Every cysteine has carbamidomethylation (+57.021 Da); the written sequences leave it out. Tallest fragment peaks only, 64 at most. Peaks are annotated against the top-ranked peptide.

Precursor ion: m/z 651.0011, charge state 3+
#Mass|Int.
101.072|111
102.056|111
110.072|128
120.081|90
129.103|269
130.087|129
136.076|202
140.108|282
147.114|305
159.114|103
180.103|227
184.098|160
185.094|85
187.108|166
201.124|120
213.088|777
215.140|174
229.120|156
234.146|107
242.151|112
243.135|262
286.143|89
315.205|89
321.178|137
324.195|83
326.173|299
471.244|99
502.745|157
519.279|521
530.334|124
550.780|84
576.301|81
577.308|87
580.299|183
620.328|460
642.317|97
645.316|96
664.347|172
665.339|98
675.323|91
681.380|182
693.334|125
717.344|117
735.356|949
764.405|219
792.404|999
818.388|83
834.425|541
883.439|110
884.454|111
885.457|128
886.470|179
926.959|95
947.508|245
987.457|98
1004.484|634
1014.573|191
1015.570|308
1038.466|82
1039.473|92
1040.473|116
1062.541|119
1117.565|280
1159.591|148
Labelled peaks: 147.114 y1 +K, 234.146 y2 +S, 321.178 y3 +S, 519.279 y5 +PT, 620.328 y6 +T, 735.356 y7 +D, 834.425 y8 +V, 947.508 y9 +L, 1062.541 y10 +D, 1159.591 y11 +P, 580.299 y11++, 187.108 b2 +VS, 577.308 b5 +YRA, 664.347 b6 +S, 792.404 b7 +Q, 1004.484 b9 +PD, 502.745 b9++, 1117.565 b10 +L, 129.103 y1-H2O, 130.087 y1-NH3, 717.344 y7-H2O, 987.457 b9-NH3, 550.780 b10-NH3++, 159.114 a2, 764.405 a7, 185.094 internal PD-CO, 201.124 internal DL-CO, 213.088 internal PD, 229.120 internal DL, 286.143 internal PTS, 326.173 internal PDL, 101.072 imm Q, 136.076 imm Y
Leading candidate: VSYRASQPDLVDTPTSSK
Confidence: confident
Mods: none
Chemical formula: C83H135N23O31
Monoisotopic mass: 1949.9694 Da
Matched intensity: 68%
Backbone bonds with an ion: 13 of 17
From protein: Proliferation marker protein Ki-67 (MKI67, P46013)
Taxon: Homo sapiens
Observed mass: 1949.981 Da

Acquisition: Origin (species): Homo sapiens. Conditions of this sample: method: Q Exactive, LC-MS/MS. The enzyme used for digestion was trypsin. MS/MS fragmentation: HCD.